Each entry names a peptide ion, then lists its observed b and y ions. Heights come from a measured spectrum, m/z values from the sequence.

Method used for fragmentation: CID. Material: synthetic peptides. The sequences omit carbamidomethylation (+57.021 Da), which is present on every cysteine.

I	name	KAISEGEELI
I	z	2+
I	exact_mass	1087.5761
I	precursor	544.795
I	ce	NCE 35
|| Product m/z || relative abundance || Ion ||
|| 200.139 || 1 || b2 ||
|| 245.186 || 12 || y2 ||
|| 313.223 || 17 || b3 ||
|| 374.229 || 4 || y3 ||
|| 400.255 || 6 || b4 ||
|| 422.706 || 16 || b8++ ||
|| 479.248 || 87 || b9++ ||
|| 503.271 || 2 || y4 ||
|| 529.298 || 12 || b5 ||
|| 560.293 || 3 || y5 ||
|| 586.320 || 1 || b6 ||
|| 689.335 || 4 || y6 ||
|| 715.362 || 12 || b7 ||
|| 776.367 || 20 || y7 ||
|| 844.405 || 73 || b8 ||
|| 889.451 || 2 || y8 ||
|| 957.489 || 100 || b9 ||

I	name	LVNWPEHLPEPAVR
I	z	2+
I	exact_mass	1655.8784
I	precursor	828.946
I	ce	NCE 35
|| Product m/z || relative abundance || Ion ||
|| 327.203 || 9 || b3 ||
|| 442.277 || 27 || y4 ||
|| 459.761 || 2 || y8++ ||
|| 495.264 || 1 || b8++ ||
|| 513.282 || 5 || b4 ||
|| 571.320 || 1 || y5 ||
|| 572.809 || 17 || y10++ ||
|| 608.311 || 2 || b10++ ||
|| 656.838 || 4 || b11++ ||
|| 665.849 || 19 || y11++ ||
|| 668.373 || 71 || y6 ||
|| 692.356 || 1 || b12++ ||
|| 722.870 || 31 || y12++ ||
|| 739.377 || 2 || b6 ||
|| 741.891 || 1 || b13++ ||
|| 772.404 || 6 || y13++ ||
|| 781.457 || 24 || y7 ||
|| 876.436 || 14 || b7 ||
|| 918.516 || 16 || y8 ||
|| 989.520 || 42 || b8 ||
|| 1047.558 || 7 || y9 ||
|| 1086.573 || 1 || b9 ||
|| 1144.611 || 100 || y10 ||
|| 1215.616 || 20 || b10 ||
|| 1330.690 || 4 || y11 ||
|| 1383.706 || 2 || b12 ||
|| 1444.733 || 4 || y12 ||
|| 1482.774 || 7 || b13 ||

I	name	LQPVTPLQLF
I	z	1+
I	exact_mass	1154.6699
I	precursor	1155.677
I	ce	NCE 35
|| Product m/z || relative abundance || Ion ||
|| 339.203 || 5 || b3 ||
|| 407.229 || 1 || y3 ||
|| 539.319 || 1 || b5 ||
|| 617.366 || 50 || y5 ||
|| 636.372 || 7 || b6 ||
|| 718.413 || 21 || y6 ||
|| 749.456 || 17 || b7 ||
|| 877.514 || 15 || b8 ||
|| 914.535 || 100 || y8 ||
|| 990.598 || 30 || b9 ||

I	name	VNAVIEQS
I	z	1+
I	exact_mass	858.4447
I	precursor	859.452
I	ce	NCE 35
|| Product m/z || relative abundance || Ion ||
|| 285.156 || 3 || b3 ||
|| 384.224 || 15 || b4 ||
|| 476.235 || 7 || y4 ||
|| 497.308 || 27 || b5 ||
|| 575.304 || 4 || y5 ||
|| 626.351 || 39 || b6 ||
|| 646.341 || 4 || y6 ||
|| 754.409 || 100 || b7 ||

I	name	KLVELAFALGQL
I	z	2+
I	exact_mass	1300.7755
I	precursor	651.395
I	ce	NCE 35
|| Product m/z || relative abundance || Ion ||
|| 242.186 || 8 || b2 ||
|| 260.160 || 6 || y2 ||
|| 317.182 || 25 || y3 ||
|| 341.255 || 10 || b3 ||
|| 430.266 || 30 || y4 ||
|| 436.766 || 5 || b8++ ||
|| 470.297 || 13 || b4 ||
|| 493.308 || 23 || b9++ ||
|| 501.303 || 37 || y5 ||
|| 521.818 || 11 || b10++ ||
|| 583.381 || 50 || b5 ||
|| 585.848 || 62 || b11++ ||
|| 654.419 || 4 || b6 ||
|| 719.409 || 33 || y7 ||
|| 801.487 || 65 || b7 ||
|| 832.493 || 13 || y8 ||
|| 872.524 || 64 || b8 ||
|| 961.535 || 15 || y9 ||
|| 985.608 || 100 || b9 ||
|| 1042.630 || 18 || b10 ||
|| 1060.604 || 4 || y10 ||
|| 1170.688 || 5 || b11 ||

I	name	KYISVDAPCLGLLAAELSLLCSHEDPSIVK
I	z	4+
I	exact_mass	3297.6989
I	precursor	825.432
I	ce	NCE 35
|| Product m/z || relative abundance || Ion ||
|| 329.692 || 2 || y6++ ||
|| 405.250 || 1 || b3 ||
|| 462.743 || 3 || y8++ ||
|| 495.585 || 2 || y13+++ ||
|| 506.259 || 2 || y9++ ||
|| 517.752 || 2 || b9++ ||
|| 543.350 || 17 || y5 ||
|| 574.294 || 7 || b10++ ||
|| 586.274 || 25 || y10++ ||
|| 591.350 || 4 || b5 ||
|| 599.973 || 7 || y16+++ ||
|| 602.805 || 4 || b11++ ||
|| 623.652 || 2 || y17+++ ||
|| 642.816 || 29 || y11++ ||
|| 658.377 || 4 || y6 ||
|| 659.347 || 16 || b12++ ||
|| 661.347 || 4 || y18+++ ||
|| 699.358 || 37 || y12++ ||
|| 706.377 || 3 || b6 ||
|| 715.889 || 21 || b13++ ||
|| 742.874 || 35 || y13++ ||
|| 751.408 || 20 || b14++ ||
|| 755.743 || 5 || y21+++ ||
|| 777.414 || 18 || b7 ||
|| 786.926 || 8 || b15++ ||
|| 787.420 || 11 || y7 ||
|| 799.416 || 29 || y14++ ||
|| 809.087 || 2 || y22+++ ||
|| 841.438 || 13 || y23+++ ||
|| 851.448 || 9 || b16++ ||
|| 863.938 || 49 || y15++ ||
|| 865.117 || 21 || y24+++ ||
|| 874.467 || 6 || b8 ||
|| 881.117 || 5 || b24+++ ||
|| 899.456 || 94 || y16++ ||
|| 903.459 || 3 || y25+++ ||
|| 907.990 || 20 || b17++ ||
|| 919.459 || 2 || b25+++ ||
|| 924.479 || 4 || y8 ||
|| 934.975 || 100 || y17++ ||
|| 936.482 || 19 || y26+++ ||
|| 951.506 || 11 || b18++ ||
|| 965.493 || 2 || y27+++ ||
|| 980.821 || 2 || b27+++ ||
|| 991.517 || 56 || y18++ ||
|| 1003.188 || 4 || y28+++ ||
|| 1008.048 || 4 || b19++ ||
|| 1011.511 || 3 || y9 ||
|| 1018.516 || 5 || b28+++ ||
|| 1034.498 || 5 || b9 ||
|| 1048.059 || 12 || y19++ ||
|| 1051.538 || 6 || b29+++ ||
|| 1057.542 || 4 || y29+++ ||
|| 1064.590 || 7 || b20++ ||
|| 1076.570 || 27 || y20++ ||
|| 1133.112 || 5 || y21++ ||
|| 1144.605 || 3 || b21++ ||
|| 1147.582 || 3 || b10 ||
|| 1171.541 || 2 || y10 ||
|| 1204.603 || 4 || b11 ||
|| 1213.127 || 1 || y22++ ||
|| 1256.651 || 1 || b23++ ||
|| 1284.625 || 1 || y11 ||
|| 1317.687 || 4 || b12 ||

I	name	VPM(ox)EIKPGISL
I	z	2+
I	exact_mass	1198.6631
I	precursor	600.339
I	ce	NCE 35
|| Product m/z || relative abundance || Ion ||
|| 219.134 || 3 || y2 ||
|| 473.206 || 3 || b4 ||
|| 486.292 || 8 || y5 ||
|| 491.276 || 1 || b9++ ||
|| 502.278 || 6 || y9++ ||
|| 534.792 || 4 || b10++ ||
|| 550.805 || 100 || y10++ ||
|| 586.291 || 8 || b5 ||
|| 614.387 || 8 || y6 ||
|| 714.385 || 3 || b6 ||
|| 727.471 || 6 || y7 ||
|| 856.514 || 6 || y8 ||
|| 981.544 || 3 || b9 ||
|| 1003.549 || 7 || y9 ||

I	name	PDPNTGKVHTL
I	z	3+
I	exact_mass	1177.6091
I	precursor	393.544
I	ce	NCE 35
|| Product m/z || relative abundance || Ion ||
|| 213.087 || 34 || b2 ||
|| 233.150 || 13 || y2 ||
|| 355.677 || 32 || b7++ ||
|| 378.224 || 5 || y7++ ||
|| 473.741 || 18 || b9++ ||
|| 483.772 || 100 || y9++ ||
|| 524.265 || 11 || b10++ ||
|| 525.230 || 8 || b5 ||
|| 541.285 || 21 || y10++ ||

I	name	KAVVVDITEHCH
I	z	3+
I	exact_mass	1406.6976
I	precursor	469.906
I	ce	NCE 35
|| Product m/z || relative abundance || Ion ||
|| 156.077 || 5 || y1 ||
|| 200.139 || 1 || b2 ||
|| 227.087 || 4 || y3++ ||
|| 299.208 || 3 || b3 ||
|| 316.107 || 5 || y2 ||
|| 342.132 || 16 || y5++ ||
|| 398.276 || 47 || b4 ||
|| 413.755 || 3 || b8++ ||
|| 453.166 || 15 || y3 ||
|| 456.187 || 5 || y7++ ||
|| 497.345 || 4 || b5 ||
|| 505.722 || 12 || y8++ ||
|| 546.806 || 4 || b10++ ||
|| 555.256 || 20 || y9++ ||
|| 582.209 || 14 || y4 ||
|| 604.790 || 52 || y10++ ||
|| 612.372 || 29 || b6 ||
|| 626.821 || 9 || b11++ ||
|| 640.309 || 100 || y11++ ||
|| 683.257 || 23 || y5 ||
|| 725.456 || 6 || b7 ||
|| 796.341 || 3 || y6 ||
|| 826.503 || 1 || b8 ||
|| 911.368 || 6 || y7 ||
|| 955.546 || 1 || b9 ||
|| 1010.436 || 3 || y8 ||

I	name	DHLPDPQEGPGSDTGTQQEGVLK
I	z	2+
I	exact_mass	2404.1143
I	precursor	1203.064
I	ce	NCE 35
|| Product m/z || relative abundance || Ion ||
|| 366.177 || 18 || b3 ||
|| 416.287 || 4 || y4 ||
|| 463.230 || 2 || b4 ||
|| 545.329 || 3 || y5 ||
|| 578.257 || 32 || b5 ||
|| 673.388 || 3 || y6 ||
|| 737.363 || 1 || y15++ ||
|| 801.446 || 3 || y7 ||
|| 802.845 || 1 || b16++ ||
|| 803.368 || 6 || b7 ||
|| 902.494 || 3 || y8 ||
|| 914.440 || 44 || y18++ ||
|| 932.411 || 28 || b8 ||
|| 959.516 || 8 || y9 ||
|| 971.953 || 2 || y19++ ||
|| 989.432 || 13 || b9 ||
|| 1020.479 || 71 || y20++ ||
|| 1023.935 || 4 || b20++ ||
|| 1060.563 || 47 || y10 ||
|| 1073.470 || 11 || b21++ ||
|| 1077.021 || 55 || y21++ ||
|| 1086.485 || 1 || b10 ||
|| 1130.012 || 12 || b22++ ||
|| 1143.506 || 4 || b11 ||
|| 1145.551 || 42 || y22++ ||
|| 1175.590 || 8 || y11 ||
|| 1230.539 || 3 || b12 ||
|| 1262.622 || 4 || y12 ||
|| 1319.644 || 3 || y13 ||
|| 1345.566 || 27 || b13 ||
|| 1416.697 || 20 || y14 ||
|| 1446.613 || 4 || b14 ||
|| 1473.718 || 49 || y15 ||
|| 1503.635 || 2 || b15 ||
|| 1602.761 || 8 || y16 ||
|| 1604.682 || 3 || b16 ||
|| 1732.741 || 3 || b17 ||
|| 1827.872 || 100 || y18 ||
|| 1860.799 || 2 || b18 ||
|| 1942.899 || 2 || y19 ||
|| 1989.842 || 6 || b19 ||